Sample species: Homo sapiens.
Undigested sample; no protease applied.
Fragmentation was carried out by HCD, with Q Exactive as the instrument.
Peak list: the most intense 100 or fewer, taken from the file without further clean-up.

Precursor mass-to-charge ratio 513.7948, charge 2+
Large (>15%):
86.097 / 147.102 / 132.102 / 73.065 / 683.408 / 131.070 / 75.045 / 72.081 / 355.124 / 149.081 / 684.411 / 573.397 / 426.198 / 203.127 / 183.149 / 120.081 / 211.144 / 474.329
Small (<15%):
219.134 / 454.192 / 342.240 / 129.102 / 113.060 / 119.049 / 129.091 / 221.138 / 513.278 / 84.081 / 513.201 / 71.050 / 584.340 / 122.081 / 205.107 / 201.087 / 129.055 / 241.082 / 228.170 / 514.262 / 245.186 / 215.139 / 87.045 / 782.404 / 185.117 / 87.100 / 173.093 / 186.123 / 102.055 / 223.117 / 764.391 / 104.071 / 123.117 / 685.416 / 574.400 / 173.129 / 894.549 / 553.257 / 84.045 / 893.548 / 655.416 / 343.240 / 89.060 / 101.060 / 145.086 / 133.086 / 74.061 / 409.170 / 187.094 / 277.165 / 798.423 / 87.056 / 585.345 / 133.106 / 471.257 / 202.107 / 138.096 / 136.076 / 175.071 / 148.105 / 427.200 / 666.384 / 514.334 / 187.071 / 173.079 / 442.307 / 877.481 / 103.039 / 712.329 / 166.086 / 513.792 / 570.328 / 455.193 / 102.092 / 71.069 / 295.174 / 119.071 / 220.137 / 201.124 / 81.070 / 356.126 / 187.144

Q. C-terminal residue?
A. L/I (leucine or isoleucine).

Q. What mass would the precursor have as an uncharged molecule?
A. The expression (m/z − 1.00728) × 2 evaluates to 1025.575 Da.

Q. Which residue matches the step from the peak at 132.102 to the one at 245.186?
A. Subtraction gives 113.084, which matches the residue mass of leucine or isoleucine (L/I) (113.084).

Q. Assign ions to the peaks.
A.
y1 +L: 132.102
y2 +L: 245.186
y4 +KT: 474.329
y5 +V: 573.397
b2 +(pyro)-QE: 241.082
b3 +N: 355.124
b4 +V: 454.192
b5 +V: 553.257
b7 +KT: 782.404
b7-H2O: 764.391
b8-H2O: 877.481
a1: 84.045
a4: 426.198
precursor++: 513.792
V immonium: 72.081
T immonium: 74.061
K-NH3 immonium: 84.081
L/I immonium: 86.097
N immonium: 87.056
E immonium: 102.055
L/I immonium iso1: 87.100
y1 iso1: 133.106
b3 iso1: 356.126
a4 iso1: 427.200
b4 iso1: 455.193
y5 iso1: 574.400

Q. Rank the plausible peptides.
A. {"(pyro)-QENVVKTLL": 0.99}
Looks chimeric with: KDNLIVPIL [z=2] - y3 342.240, b4 471.257, b5 584.340, b6 683.408, b8 893.548